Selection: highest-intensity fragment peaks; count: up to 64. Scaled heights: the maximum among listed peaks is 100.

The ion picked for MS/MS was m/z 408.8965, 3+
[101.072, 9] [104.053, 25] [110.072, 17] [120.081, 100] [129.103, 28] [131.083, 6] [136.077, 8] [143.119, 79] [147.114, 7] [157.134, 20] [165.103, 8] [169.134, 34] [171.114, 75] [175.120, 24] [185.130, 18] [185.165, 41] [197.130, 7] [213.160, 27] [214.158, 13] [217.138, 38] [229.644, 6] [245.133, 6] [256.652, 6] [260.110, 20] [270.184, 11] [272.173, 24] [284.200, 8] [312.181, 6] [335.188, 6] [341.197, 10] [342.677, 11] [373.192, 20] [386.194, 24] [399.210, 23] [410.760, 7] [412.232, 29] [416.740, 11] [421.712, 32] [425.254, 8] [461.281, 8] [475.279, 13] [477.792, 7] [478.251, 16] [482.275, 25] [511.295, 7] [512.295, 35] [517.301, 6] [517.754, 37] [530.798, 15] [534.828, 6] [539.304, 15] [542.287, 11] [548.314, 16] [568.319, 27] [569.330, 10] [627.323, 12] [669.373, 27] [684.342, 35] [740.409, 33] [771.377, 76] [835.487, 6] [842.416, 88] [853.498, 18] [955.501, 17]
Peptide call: VAVLASGDLSHR [very strong]
Modified residues: none; Calculated monoisotopic mass: 1223.6622 Da; Mass error: +4.4 ppm; Share of listed intensity explained: 50%; From protein: Uncharacterized protein, PH0010 family/AmmeMemoRadiSam system protein A/AmmeMemoRadiSam system protein B (SAMN02745219_01822, A0A1M6GT29); Residues: 176-187; Neutral mass: 1223.668 Da
Explained peaks: immonium H at 110.072, a2 at 143.119, LA-28 internal at 157.134, b2 at 171.114, y1 at 175.120, LA internal at 185.130, VL-28 internal at 185.165, VL internal at 213.160, y4^2 at 256.652, b3 at 270.184, AVL internal at 284.200, y2 at 312.181, y6^2 at 342.677, y7^2 at 386.194, y3 at 399.210, y8^2 at 421.712, y9^2 at 478.251, y4 at 512.295, y5 at 627.323, y6 at 684.342, y7 at 771.377, y8 at 842.416, y9 at 955.501

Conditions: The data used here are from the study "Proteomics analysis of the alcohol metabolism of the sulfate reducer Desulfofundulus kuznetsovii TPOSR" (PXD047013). The biological material was derived from Desulfofundulus sp. TPOSR. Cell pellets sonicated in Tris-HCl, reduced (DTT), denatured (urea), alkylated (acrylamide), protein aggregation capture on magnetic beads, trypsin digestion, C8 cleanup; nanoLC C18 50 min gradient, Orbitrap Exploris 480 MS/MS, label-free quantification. Sample details: strain: TPOSR (DSM 110707); genome: GCF_011393055.1; material: cells; treatment: lactate (20 mM) as electron donor; time: mid-exponential phase. Cleaved with trypsin. Instrument = Orbitrap Exploris 480; fragmentation = HCD.